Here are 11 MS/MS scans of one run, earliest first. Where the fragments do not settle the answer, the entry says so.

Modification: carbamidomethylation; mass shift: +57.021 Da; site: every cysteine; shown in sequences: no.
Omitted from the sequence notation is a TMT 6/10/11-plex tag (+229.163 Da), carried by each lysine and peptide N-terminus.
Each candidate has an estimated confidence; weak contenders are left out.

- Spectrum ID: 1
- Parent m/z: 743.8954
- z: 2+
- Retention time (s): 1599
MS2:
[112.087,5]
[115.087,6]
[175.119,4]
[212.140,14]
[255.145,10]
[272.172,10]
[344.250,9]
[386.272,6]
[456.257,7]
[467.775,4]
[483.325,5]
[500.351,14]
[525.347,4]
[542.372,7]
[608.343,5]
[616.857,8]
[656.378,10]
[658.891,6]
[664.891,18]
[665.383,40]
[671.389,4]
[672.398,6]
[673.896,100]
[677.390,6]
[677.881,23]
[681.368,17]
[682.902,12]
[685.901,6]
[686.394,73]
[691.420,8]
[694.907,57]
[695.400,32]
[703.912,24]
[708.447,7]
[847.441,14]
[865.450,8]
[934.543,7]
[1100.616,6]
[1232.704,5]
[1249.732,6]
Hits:
* RRPS[Phospho]PQPSPR (high)
Molecular formula: C57[13C]4H105N21[15N]O19P
Theoretical neutral mass: 1485.7769 Da
Precursor error: -0.4 ppm
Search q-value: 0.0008
Organism: Homo sapiens
Measured neutral mass: 1485.776 Da
Ions assigned: 175.119 = y1; 272.172 = y2; 456.257 = y4; 681.368 = y6; 386.272 = b1; 542.372 = b2; 255.145 = y2-NH3; 847.441 = y8-H3PO4; 525.347 = b2-NH3; 708.447 = b4-H3PO4; 694.907 = precursor-H3PO4 2+; 112.087 = imm R-NH3

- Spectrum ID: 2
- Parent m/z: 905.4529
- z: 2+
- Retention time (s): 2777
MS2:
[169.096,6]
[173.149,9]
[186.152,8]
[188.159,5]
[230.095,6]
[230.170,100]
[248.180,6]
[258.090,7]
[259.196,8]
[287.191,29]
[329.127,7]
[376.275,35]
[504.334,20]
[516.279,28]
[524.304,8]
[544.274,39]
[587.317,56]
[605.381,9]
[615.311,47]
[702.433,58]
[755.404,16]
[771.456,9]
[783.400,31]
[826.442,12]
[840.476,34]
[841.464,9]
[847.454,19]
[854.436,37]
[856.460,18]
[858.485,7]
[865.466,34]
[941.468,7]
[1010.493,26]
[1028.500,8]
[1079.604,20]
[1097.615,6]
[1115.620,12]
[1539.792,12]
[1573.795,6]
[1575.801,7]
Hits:
* GPCAPAASS[Phospho]PTQK (high)
Molecular formula: C68[13C]8H127N18[15N]2O26PS
Theoretical neutral mass: 1808.8898 Da
Precursor error: +0.8 ppm
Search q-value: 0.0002
Organism: Homo sapiens
Measured neutral mass: 1808.891 Da
Ions assigned: 376.275 = y1; 504.334 = y2; 605.381 = y3; 702.433 = y4; 287.191 = b1; 544.274 = b3; 615.311 = b4; 783.400 = b6; 854.436 = b7; 941.468 = b8; 771.456 = y5-H3PO4; 858.485 = y6-H3PO4; 1097.615 = y9-H3PO4; 1010.493 = b9-H3PO4; 259.196 = a1; 516.279 = a3; 587.317 = a4; 755.404 = a6; 826.442 = a7; 856.460 = precursor-H3PO4 2+; 169.096 = internal-AP; 230.095 = internal-PC-CO; 258.090 = internal-PC; 329.127 = internal-PCA; 230.170 = intact tag

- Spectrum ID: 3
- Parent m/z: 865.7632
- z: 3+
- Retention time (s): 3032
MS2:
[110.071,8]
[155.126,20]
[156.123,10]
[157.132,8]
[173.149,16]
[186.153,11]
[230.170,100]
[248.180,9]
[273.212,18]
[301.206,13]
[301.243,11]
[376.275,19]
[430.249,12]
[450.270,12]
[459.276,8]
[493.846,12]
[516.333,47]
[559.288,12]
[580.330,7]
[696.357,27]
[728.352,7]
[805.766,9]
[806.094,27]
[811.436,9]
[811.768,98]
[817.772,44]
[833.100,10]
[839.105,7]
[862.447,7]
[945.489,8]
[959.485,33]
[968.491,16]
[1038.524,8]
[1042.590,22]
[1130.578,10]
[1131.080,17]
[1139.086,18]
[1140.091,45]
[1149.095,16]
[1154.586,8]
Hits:
* AEEGKS[Phospho]PFRESSGDGM[Oxidation]K (fairly high)
Molecular formula: C98[13C]12H179N25[15N]3O39PS
Theoretical neutral mass: 2594.2656 Da
Precursor error: +0.8 ppm
Organism: Homo sapiens
Measured neutral mass: 2594.268 Da
Ions assigned: 376.275 = y1; 580.330 = y3; 728.352 = y11 2+; 301.206 = b1; 430.249 = b2; 559.288 = b3; 516.333 = y3-CH4SO; 862.447 = y7-CH4SO; 696.357 = y11-CH4SO 2+; 1042.590 = b6-H3PO4; 959.485 = b14-H3PO4 2+; 273.212 = a1; 833.100 = precursor-H3PO4 3+; 230.170 = intact tag

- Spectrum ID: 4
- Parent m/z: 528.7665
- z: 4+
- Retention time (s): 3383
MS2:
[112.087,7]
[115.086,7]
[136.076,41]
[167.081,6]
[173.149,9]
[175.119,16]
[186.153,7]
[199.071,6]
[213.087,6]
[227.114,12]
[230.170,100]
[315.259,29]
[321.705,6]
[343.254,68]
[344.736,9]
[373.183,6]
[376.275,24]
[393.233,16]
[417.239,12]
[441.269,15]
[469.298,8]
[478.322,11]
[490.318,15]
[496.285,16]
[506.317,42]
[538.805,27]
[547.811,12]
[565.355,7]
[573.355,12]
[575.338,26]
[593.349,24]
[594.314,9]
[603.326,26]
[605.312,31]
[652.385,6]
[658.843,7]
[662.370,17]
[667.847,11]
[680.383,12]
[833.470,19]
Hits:
* LYSSEESRPYT[Phospho]NK (high)
Molecular formula: C84[13C]8H145N20[15N]2O32P
Theoretical neutral mass: 2111.0342 Da
Precursor error: +1.3 ppm
Organism: Homo sapiens
Measured neutral mass: 2111.037 Da
Ions assigned: 376.275 = y1; 490.318 = y2; 343.254 = b1; 506.317 = b2; 593.349 = b3; 680.383 = b4; 573.355 = y3-H3PO4; 833.470 = y5-H3PO4; 417.239 = y5-H3PO4 2+; 538.805 = y7-H3PO4 2+; 603.326 = y8-H3PO4 2+; 667.847 = y9-H3PO4 2+; 575.338 = b3-H2O; 662.370 = b4-H2O; 315.259 = a1; 478.322 = a2; 565.355 = a3; 652.385 = a4; 373.183 = internal-ESR; 112.087 = imm R-NH3; 136.076 = imm Y; 230.170 = intact tag

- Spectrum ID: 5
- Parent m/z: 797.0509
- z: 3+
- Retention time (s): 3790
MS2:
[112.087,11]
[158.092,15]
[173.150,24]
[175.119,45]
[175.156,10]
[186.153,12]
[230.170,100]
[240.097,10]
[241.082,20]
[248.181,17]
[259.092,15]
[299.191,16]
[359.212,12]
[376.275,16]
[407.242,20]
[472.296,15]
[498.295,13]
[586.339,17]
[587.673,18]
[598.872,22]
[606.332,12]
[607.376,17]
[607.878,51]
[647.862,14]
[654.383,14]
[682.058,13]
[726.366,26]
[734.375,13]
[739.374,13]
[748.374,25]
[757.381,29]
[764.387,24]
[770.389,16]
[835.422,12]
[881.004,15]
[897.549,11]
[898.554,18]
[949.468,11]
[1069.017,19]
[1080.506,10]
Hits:
* LENARLS[Phospho]SEMNTSTVNSAR (fairly high)
* LENARLSS[Phospho]EMNTSTVNSAR (very low)
Molecular formula: C90[13C]4H163N29[15N]O38PS
Theoretical neutral mass: 2388.1307 Da
Precursor error: +0.1 ppm
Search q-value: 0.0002
Organism: Homo sapiens
Measured neutral mass: 2388.131 Da
Ions assigned (first sequence): 175.119 = y1; 734.375 = y7; 835.422 = y8; 949.468 = y9; 1080.506 = y10; 472.296 = b2; 586.339 = b3; 407.242 = b5 2+; 158.092 = y1-NH3; 498.295 = b7-H3PO4 2+; 606.332 = b9-H3PO4 2+; 764.387 = precursor-H3PO4 3+; 112.087 = imm R-NH3; 230.170 = intact tag

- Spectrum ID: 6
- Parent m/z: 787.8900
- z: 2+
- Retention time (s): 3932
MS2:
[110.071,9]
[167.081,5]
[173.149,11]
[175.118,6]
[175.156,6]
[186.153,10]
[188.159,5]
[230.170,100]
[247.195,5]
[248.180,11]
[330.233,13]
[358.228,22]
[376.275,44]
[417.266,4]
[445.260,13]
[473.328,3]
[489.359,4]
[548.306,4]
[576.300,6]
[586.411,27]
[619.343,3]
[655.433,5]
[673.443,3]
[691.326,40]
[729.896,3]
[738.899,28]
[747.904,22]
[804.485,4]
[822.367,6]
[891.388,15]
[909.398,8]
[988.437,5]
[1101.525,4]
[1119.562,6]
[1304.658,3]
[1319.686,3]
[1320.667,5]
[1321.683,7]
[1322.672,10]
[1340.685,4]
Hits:
* QSMDMS[Phospho]PIK (high)
Molecular formula: C58[13C]8H114N13[15N]2O22PS2
Theoretical neutral mass: 1573.7651 Da
Precursor error: +0.2 ppm
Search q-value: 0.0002
Organism: Homo sapiens
Measured neutral mass: 1573.765 Da
Ions assigned: 376.275 = y1; 489.359 = y2; 586.411 = y3; 358.228 = b1; 445.260 = b2; 576.300 = b3; 691.326 = b4; 822.367 = b5; 655.433 = y4-H3PO4; 1119.562 = y8-H3PO4; 891.388 = b6-H3PO4; 988.437 = b7-H3PO4; 1101.525 = b8-H3PO4; 330.233 = a1; 417.266 = a2; 548.306 = a3; 738.899 = precursor-H3PO4 2+; 230.170 = intact tag

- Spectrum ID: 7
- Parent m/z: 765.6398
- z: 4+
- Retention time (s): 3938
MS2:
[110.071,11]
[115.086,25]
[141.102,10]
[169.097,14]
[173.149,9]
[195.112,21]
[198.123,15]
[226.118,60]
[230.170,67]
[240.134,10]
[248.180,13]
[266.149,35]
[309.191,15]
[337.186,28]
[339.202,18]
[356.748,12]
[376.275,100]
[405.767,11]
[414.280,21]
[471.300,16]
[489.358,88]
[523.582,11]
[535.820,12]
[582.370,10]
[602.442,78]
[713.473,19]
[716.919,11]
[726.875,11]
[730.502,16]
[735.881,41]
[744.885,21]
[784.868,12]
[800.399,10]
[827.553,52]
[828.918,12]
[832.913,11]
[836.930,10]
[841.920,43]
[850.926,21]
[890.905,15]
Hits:
* KRES[Phospho]ESESDET[Phospho]PPAAPQLIK (low)
* KRES[Phospho]ESES[Phospho]DETPPAAPQLIK (very low)
* KRES[Phospho]ES[Phospho]ESDETPPAAPQLIK (very low)
Organism: Homo sapiens
Measured neutral mass: 3058.530 Da
Ions assigned (first sequence): 376.275 = y1; 489.358 = y2; 602.442 = y3; 730.502 = y4; 827.553 = y5; 414.280 = y5 2+; 582.370 = y9 2+; 713.473 = y4-NH3; 405.767 = y5-NH3 2+; 471.300 = b4-H3PO4 2+; 535.820 = b5-H3PO4 2+; 744.885 = b9-H3PO4 2+; 784.868 = b9-H2O 2+; 141.102 = internal-PA-CO; 169.097 = internal-PA; 195.112 = internal-PP; 198.123 = internal-PQ-CO; 226.118 = internal-PQ; 240.134 = internal-PAA; 266.149 = internal-PPA; 337.186 = internal-PPAA; 339.202 = internal-PQL; 230.170 = intact tag

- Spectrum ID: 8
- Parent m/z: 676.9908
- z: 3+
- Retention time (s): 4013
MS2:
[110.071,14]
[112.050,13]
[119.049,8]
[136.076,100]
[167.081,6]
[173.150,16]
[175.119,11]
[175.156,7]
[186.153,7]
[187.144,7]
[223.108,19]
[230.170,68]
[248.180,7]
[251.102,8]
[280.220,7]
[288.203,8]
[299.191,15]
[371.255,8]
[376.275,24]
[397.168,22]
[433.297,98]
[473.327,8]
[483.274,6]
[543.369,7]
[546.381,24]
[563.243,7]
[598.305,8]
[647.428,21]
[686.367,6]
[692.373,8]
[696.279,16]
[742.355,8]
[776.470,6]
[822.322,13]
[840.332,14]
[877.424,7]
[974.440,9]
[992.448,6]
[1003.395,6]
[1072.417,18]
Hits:
* S[Phospho]PSDSGYSYETIGK (high)
Molecular formula: C80[13C]8H136N17[15N]2O33P
Theoretical neutral mass: 2027.9495 Da
Precursor error: +0.5 ppm
Organism: Homo sapiens
Measured neutral mass: 2027.951 Da
Ions assigned: 376.275 = y1; 433.297 = y2; 546.381 = y3; 647.428 = y4; 776.470 = y5; 397.168 = b1; 696.279 = b4; 840.332 = b6; 1003.395 = b7; 483.274 = b3-H3PO4; 563.243 = b3-H2O; 598.305 = b4-H3PO4; 742.355 = b6-H3PO4; 822.322 = b6-H2O; 992.448 = b8-H3PO4; 1072.417 = b8-H2O; 223.108 = internal-YS-CO; 251.102 = internal-YS; 136.076 = imm Y; 230.170 = intact tag

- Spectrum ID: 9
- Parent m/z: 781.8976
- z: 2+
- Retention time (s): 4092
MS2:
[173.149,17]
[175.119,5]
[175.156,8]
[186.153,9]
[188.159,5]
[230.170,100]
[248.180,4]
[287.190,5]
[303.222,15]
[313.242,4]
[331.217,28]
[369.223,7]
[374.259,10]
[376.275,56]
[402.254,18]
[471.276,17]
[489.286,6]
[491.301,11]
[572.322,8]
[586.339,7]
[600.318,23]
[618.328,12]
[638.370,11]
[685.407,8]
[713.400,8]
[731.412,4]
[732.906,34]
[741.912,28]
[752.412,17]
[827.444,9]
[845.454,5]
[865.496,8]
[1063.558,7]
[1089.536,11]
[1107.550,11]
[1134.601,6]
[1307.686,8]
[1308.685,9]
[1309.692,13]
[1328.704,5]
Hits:
* TAS[Phospho]EINFDK (high)
Molecular formula: C60[13C]8H110N13[15N]2O24P
Theoretical neutral mass: 1561.7795 Da
Precursor error: +0.7 ppm
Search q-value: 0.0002
Organism: Homo sapiens
Measured neutral mass: 1561.781 Da
Ions assigned: 376.275 = y1; 491.301 = y2; 638.370 = y3; 752.412 = y4; 865.496 = y5; 331.217 = b1; 402.254 = b2; 1063.558 = y7-H3PO4; 1134.601 = y8-H3PO4; 471.276 = b3-H3PO4; 600.318 = b4-H3PO4; 713.400 = b5-H3PO4; 827.444 = b6-H3PO4; 1089.536 = b8-H3PO4; 303.222 = a1; 374.259 = a2; 732.906 = precursor-H3PO4 2+; 230.170 = intact tag

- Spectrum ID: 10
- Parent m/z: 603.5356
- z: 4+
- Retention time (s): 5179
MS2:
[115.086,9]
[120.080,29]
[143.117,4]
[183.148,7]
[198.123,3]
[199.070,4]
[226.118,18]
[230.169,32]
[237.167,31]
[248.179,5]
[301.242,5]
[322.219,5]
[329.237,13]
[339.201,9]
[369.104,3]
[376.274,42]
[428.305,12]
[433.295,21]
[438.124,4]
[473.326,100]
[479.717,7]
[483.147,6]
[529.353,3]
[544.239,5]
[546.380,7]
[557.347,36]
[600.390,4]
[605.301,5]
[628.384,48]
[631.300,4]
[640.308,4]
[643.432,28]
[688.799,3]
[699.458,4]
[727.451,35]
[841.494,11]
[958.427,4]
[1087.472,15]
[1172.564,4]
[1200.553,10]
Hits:
* VVEAVNSDS[Phospho]DS[Phospho]EFGIPK (very low)
* VVEAVNS[Phospho]DS[Phospho]DSEFGIPK (very low)
* VVEAVNS[Phospho]DSDS[Phospho]EFGIPK (very low)
Organism: Homo sapiens
Measured neutral mass: 2410.113 Da
Ions assigned (first sequence): 376.274 = y1; 473.326 = y2; 237.167 = y2 2+; 643.432 = y4; 322.219 = y4 2+; 329.237 = b1; 428.305 = b2; 557.347 = b3; 628.384 = b4; 727.451 = b5; 841.494 = b6; 301.242 = a1; 529.353 = a3; 600.390 = a4; 699.458 = a5; 120.080 = imm F; 230.169 = intact tag

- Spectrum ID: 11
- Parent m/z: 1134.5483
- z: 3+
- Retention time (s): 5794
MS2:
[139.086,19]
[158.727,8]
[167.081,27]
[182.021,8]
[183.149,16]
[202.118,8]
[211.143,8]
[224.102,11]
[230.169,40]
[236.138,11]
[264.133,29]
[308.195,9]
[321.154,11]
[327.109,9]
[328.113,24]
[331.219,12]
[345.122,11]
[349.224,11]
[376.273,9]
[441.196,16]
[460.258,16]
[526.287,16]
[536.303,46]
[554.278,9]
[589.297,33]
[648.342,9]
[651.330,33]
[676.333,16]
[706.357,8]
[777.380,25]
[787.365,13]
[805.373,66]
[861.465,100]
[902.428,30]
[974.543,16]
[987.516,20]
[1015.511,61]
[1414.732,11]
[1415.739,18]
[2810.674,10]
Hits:
* TEESEPLPSCPGS[Phospho]PPLPDDLLPLDCK (medium)
* TEESEPLPS[Phospho]CPGSPPLPDDLLPLDCK (very low)
Organism: Homo sapiens
Measured neutral mass: 3400.623 Da
Ions assigned (first sequence): 376.273 = y1; 536.303 = y2; 651.330 = y3; 861.465 = y5; 974.543 = y6; 1414.732 = y10; 331.219 = b1; 460.258 = b2; 589.297 = b3; 676.333 = b4; 805.373 = b5; 902.428 = b6; 1015.511 = b7; 787.365 = b5-H2O; 777.380 = a5; 987.516 = a7; 183.149 = internal-PL-CO; 211.143 = internal-PL; 308.195 = internal-PLP; 327.109 = internal-PSC-H2O; 328.113 = internal-PDD; 345.122 = internal-PSC; 441.196 = internal-LPDD; 554.278 = internal-PDDLL; 230.169 = intact tag; 1415.739 = y10 M+1

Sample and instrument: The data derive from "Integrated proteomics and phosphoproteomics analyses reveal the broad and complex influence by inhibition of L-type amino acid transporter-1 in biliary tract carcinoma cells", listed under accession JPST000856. The sample comes from Homo sapiens. Conditions of this sample: strain: HuCCT1; material: biliary tract cancer cells; extract: IMAC phosphopeptide enrichment. The peptides result from digestion with trypsin. MS used: Q Exactive.